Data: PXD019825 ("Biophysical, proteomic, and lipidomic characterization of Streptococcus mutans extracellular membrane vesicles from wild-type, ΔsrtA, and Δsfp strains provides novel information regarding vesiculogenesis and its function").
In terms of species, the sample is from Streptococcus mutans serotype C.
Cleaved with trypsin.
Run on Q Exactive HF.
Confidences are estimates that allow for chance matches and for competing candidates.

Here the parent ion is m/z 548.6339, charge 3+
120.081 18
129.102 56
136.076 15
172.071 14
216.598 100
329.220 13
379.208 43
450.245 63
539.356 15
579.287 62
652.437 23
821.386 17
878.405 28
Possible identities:
* KISPLLNGGGQEAGFR - confident
PTMs: none
Chemical formula: C72H118N22O22
Precursor mass error: +0.5 ppm
Intensity explained: 63%
Bond coverage: 8 of 15
Organism: Streptococcus mutans
Annotated peaks:
379.21 → y3
450.25 → y4
579.29 → y5
821.39 → y8
878.41 → y9
329.22 → b3
539.36 → b5
652.44 → b6
172.07 → internal-NG
120.08 → immonium F